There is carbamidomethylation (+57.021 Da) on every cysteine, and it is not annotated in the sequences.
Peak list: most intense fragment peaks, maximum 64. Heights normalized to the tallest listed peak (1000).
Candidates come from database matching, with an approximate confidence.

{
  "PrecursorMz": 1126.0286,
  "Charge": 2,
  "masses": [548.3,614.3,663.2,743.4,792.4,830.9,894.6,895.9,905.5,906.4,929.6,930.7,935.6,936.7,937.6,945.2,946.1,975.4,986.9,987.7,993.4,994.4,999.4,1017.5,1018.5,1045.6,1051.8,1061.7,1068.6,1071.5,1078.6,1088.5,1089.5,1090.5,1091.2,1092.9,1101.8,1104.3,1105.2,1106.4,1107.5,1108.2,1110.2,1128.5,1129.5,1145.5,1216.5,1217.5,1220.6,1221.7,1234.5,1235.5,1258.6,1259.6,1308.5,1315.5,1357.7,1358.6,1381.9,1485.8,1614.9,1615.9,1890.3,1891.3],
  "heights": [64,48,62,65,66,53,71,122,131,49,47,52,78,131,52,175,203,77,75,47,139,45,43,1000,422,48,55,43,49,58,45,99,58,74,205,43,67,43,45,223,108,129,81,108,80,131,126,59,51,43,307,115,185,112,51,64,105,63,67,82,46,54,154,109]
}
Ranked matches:
1) DYDGSVEQVIQPSGIDWGGTK [secure]
Modified residues: none
Molecular formula: C98H147N25O36
Calculated monoisotopic mass: 2250.0441 Da
Share of listed intensity explained: 57%
Neutral mass: 2250.043 Da
Residues the ladder does not order: G4-E7, P12-I15, W17-K21
Ion assignments: 548.3: y5, 663.2: y6, 743.4: y14++, 929.6: y18++, 975.4: b9-H2O, 986.9: y19++, 993.4: b9, 994.4: b9 isotope, 999.4: y10-H2O, 1017.5: y10, 1018.5: y10 isotope, 1068.6: y20++, 1088.5: b10-H2O, 1106.4: b10, 1107.5: b10 isotope, 1128.5: y11-NH3, 1129.5: y11-NH3 isotope, 1145.5: y11, 1216.5: b11-H2O, 1234.5: b11, 1235.5: b11 isotope, 1258.6: y12, 1259.6: y12 isotope, 1357.7: y13, 1358.6: y13 isotope, 1485.8: y14

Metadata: The sample is from Magallana gigas. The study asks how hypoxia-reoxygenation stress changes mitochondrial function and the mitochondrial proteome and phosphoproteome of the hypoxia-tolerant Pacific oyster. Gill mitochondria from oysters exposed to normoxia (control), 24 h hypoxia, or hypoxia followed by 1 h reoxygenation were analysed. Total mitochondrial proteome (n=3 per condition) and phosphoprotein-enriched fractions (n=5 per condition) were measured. Conditions of this sample: material: gill mitochondria; extract: phosphoprotein-enriched mitochondrial proteins. The protease here was trypsin. Fragments were measured at unit resolution, so match them within 0.5 m/z.